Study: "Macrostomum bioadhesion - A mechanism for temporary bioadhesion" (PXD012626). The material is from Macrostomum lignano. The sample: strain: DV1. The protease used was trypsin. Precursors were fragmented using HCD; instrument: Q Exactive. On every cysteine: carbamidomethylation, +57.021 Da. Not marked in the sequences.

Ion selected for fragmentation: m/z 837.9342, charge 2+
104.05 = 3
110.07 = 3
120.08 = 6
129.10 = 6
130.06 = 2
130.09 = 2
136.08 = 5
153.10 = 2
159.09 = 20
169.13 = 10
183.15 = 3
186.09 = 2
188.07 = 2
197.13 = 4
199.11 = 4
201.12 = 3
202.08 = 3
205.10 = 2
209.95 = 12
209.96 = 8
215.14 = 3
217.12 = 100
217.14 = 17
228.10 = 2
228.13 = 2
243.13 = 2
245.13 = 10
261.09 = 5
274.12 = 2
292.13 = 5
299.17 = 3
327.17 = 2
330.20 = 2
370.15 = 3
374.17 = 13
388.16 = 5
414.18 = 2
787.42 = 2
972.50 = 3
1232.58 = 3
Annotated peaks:
217.12 → y2
330.20 → y3
245.13 → b2
374.17 → b3
1232.58 → b11
199.11 → y2-H2O
217.14 → a2
186.09 → internal NA
215.14 → internal EI-CO
228.13 → internal IN
243.13 → internal EI
261.09 → internal ME
299.17 → internal INA
104.05 → imm. M
What it could be:
1. IMEINATTDKDLLPT	0.70
2. something else	0.30